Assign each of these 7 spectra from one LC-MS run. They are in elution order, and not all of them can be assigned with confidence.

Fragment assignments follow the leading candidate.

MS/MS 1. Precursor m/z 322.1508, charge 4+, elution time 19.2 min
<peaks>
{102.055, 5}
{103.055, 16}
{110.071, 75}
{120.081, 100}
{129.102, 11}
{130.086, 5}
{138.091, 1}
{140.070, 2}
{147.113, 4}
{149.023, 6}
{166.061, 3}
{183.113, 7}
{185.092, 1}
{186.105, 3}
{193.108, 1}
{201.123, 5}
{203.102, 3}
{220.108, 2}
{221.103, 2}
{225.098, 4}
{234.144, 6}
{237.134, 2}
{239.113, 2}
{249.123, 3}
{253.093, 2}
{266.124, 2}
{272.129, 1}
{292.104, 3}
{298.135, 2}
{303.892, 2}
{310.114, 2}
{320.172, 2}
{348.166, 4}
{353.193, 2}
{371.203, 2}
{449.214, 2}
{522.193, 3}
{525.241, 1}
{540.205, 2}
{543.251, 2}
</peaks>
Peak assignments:
102.055	imm(E)
110.071	imm(H)
120.081	imm(F)
129.102	y1-H2O
130.086	y1-NH3
147.113	y1
186.105	y3++
221.103	int HT-H2O
225.098	int HS
234.144	y2
237.134	int VH
239.113	int HT
249.123	a2
253.093	int DH
272.129	y5++
310.114	int GDH
353.193	y3-H2O
371.203	y3
525.241	y5-H2O
543.251	y5
Possible sequences:
* FEVHTEGDHSK [probable]
Mass error: +0.5 ppm
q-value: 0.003
Measured neutral mass: 1284.574 Da

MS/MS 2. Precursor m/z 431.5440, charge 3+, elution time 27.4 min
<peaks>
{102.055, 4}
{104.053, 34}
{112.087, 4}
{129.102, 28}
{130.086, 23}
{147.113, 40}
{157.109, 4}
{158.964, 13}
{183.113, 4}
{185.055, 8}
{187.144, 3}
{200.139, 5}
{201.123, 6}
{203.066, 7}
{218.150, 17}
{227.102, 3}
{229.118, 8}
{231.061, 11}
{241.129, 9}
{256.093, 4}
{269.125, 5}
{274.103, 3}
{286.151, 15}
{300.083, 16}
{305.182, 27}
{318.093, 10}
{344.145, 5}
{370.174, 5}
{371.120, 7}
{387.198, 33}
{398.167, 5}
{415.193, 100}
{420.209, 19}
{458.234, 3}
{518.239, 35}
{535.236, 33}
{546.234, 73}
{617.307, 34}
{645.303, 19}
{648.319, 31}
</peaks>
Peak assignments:
102.055	imm(E)
104.053	imm(M)
112.087	imm(R-NH3)
129.102	y1-H2O
130.086	y1-NH3
147.113	y1
185.055	int DS-H2O
200.139	y2-H2O
201.123	y2-NH3
203.066	int DS
218.150	y2
229.118	int LD
231.061	int DD
256.093	int DSA-H2O
269.125	b2-NH3
274.103	int DSA
286.151	b2
300.083	int DDS-H2O
305.182	y3
318.093	int DDS
344.145	int LDD
387.198	a3
398.167	b3-NH3
415.193	b3
420.209	y4
518.239	a4
535.236	y5
546.234	b4
617.307	a5
645.303	b5
648.319	y6
Possible sequences:
* REEMVLDDSAK [secure]
Mass error: +1.8 ppm
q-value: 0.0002
Measured neutral mass: 1291.610 Da

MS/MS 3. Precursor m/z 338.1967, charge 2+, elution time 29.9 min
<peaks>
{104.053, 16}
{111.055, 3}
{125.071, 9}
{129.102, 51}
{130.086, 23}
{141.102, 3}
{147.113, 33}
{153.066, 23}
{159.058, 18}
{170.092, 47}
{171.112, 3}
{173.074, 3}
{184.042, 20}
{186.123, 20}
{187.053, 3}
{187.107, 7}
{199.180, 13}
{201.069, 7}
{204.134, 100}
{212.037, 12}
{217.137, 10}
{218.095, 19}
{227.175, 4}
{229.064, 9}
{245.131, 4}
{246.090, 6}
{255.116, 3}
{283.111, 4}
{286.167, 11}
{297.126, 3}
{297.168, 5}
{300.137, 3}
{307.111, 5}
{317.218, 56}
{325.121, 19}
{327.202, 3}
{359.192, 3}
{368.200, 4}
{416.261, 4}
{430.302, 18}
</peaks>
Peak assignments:
104.053	imm(M)
129.102	y1-H2O
130.086	y1-NH3
147.113	y1
171.112	int LG
186.123	y2-H2O
187.107	y2-NH3
204.134	y2
217.137	a2
245.131	b2
317.218	y3
Possible sequences:
* MLGGLGK [favoured]
Measured neutral mass: 674.379 Da

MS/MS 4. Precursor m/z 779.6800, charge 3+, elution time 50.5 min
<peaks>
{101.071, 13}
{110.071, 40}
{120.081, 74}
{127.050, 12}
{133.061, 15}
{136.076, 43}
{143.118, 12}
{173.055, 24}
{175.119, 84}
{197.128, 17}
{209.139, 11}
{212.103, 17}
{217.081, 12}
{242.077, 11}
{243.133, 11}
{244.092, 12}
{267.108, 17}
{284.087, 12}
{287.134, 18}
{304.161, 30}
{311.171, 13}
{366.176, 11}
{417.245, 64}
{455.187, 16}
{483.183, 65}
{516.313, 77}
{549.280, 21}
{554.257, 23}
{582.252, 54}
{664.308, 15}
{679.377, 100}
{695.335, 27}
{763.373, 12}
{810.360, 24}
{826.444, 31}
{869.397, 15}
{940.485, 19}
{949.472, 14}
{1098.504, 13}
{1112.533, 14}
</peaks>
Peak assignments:
101.071	imm(Q)
110.071	imm(H)
120.081	imm(F)
136.076	imm(Y)
173.055	int GD
175.119	y1
217.081	b2
243.133	int IE
244.092	int DQ
267.108	int EH
287.134	y2-NH3
304.161	y2
366.176	int EHV
417.245	y3
455.187	a4
483.183	b4
516.313	y4
554.257	a5
582.252	b5
679.377	y5
695.335	b6
810.360	b7
826.444	y6
940.485	y7
1112.533	y9
Possible sequences:
* TDEHVIDQGDDGDNFYVIER [secure]
Mass error: -0.5 ppm
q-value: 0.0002
Measured neutral mass: 2336.018 Da

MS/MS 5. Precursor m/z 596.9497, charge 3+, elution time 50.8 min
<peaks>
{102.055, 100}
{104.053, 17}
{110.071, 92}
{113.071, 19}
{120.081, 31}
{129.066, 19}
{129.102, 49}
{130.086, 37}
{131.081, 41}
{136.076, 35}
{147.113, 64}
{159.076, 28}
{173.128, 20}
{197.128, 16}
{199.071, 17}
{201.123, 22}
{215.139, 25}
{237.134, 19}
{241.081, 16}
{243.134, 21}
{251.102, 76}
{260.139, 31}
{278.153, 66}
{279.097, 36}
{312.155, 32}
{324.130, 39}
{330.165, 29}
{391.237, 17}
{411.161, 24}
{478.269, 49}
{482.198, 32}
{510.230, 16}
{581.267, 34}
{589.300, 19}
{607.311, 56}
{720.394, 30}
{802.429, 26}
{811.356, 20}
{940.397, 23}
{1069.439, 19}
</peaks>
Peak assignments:
102.055	imm(E)
104.053	imm(M)
110.071	imm(H)
129.102	y1-H2O
130.086	y1-NH3
131.081	a2
147.113	y1
159.076	b2
173.128	int VT-CO
201.123	int VT
215.139	int EI-CO
237.134	int HV
243.134	int EI
278.153	y2
312.155	int VTE-H2O
324.130	int GEH
330.165	int VTE
391.237	y3
411.161	int SGEH
478.269	y4
482.198	b5
581.267	b6
589.300	y5-H2O
607.311	y5
720.394	y6
811.356	b8
940.397	b9
1069.439	b10
Possible sequences:
* ASGEHVTEEEIESLMK [secure]
Mass error: +1.4 ppm
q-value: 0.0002
Measured neutral mass: 1787.827 Da

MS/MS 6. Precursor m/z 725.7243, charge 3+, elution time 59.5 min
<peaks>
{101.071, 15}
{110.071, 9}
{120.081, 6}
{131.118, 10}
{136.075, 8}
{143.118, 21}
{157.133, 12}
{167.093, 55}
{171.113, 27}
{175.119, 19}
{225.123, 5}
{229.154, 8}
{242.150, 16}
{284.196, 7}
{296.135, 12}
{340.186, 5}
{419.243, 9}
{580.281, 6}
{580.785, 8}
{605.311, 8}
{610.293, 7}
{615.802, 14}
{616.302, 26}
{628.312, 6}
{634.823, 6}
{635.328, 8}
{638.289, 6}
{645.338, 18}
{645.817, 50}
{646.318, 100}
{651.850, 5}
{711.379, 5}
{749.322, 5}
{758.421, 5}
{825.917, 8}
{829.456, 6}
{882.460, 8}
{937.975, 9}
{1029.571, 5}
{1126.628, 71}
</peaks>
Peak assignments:
101.071	imm(Q)
110.071	imm(H)
143.118	a2
171.113	b2
175.119	y1
284.196	b3
628.312	y5-H2O
646.318	y5
937.975	y17-NH3++
Possible sequences:
* AVLGLLGLPLLGDHC[+57.0215]VDEQR [uncertain]
* AAVRSAQRSGTSVGRPLAM[+15.9949]SR selected as M+1 [outside chance]
Measured neutral mass: 2174.151 Da

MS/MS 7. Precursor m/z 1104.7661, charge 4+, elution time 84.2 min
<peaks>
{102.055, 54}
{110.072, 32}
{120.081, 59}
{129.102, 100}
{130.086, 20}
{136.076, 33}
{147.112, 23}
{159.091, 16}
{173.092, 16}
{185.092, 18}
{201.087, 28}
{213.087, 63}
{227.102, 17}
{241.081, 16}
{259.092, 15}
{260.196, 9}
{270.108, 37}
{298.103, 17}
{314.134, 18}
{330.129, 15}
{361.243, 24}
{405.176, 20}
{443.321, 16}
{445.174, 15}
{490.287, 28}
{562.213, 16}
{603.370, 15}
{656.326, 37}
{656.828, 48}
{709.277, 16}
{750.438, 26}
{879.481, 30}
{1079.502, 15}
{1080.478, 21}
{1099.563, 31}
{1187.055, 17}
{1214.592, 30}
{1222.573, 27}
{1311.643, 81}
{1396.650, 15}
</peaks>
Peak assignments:
102.055	imm(E)
110.072	imm(H)
120.081	imm(F)
129.102	y1-H2O
130.086	y1-NH3
136.076	imm(Y)
147.112	y1
159.091	imm(W)
173.092	int AE-CO
185.092	int DP-CO
201.087	int AE
213.087	int DP
227.102	int PE
241.081	int EE-H2O
259.092	int EE
260.196	y2
270.108	int PDG
314.134	int PES
330.129	int AEE
361.243	y3
445.174	int PESM
490.287	y4
562.213	int PDGYE
603.370	y5
656.326	y11++
656.828	y11++ isotope
709.277	int PDGYEF
750.438	y6
879.481	y7
1079.502	b9
1080.478	b18++
1099.563	y9
1214.592	y10
1311.643	y11
Possible sequences:
* LKPESMYETWEDDLDGIHIVAFAEEADPDGYEFLETLK [probable]
Mass error: -0.1 ppm
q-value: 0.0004
Measured neutral mass: 4415.035 Da

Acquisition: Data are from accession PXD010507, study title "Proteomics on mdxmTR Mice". The sample under study is from Mus musculus. Label-free proteomics of skeletal muscle from mdxmTR mice, a Duchenne muscular dystrophy model lacking dystrophin and the telomerase RNA component. Sample details: strain: mdxmTR; material: skeletal muscle. Cleavage enzyme: trypsin. Measurements were performed with Q Exactive as the instrument.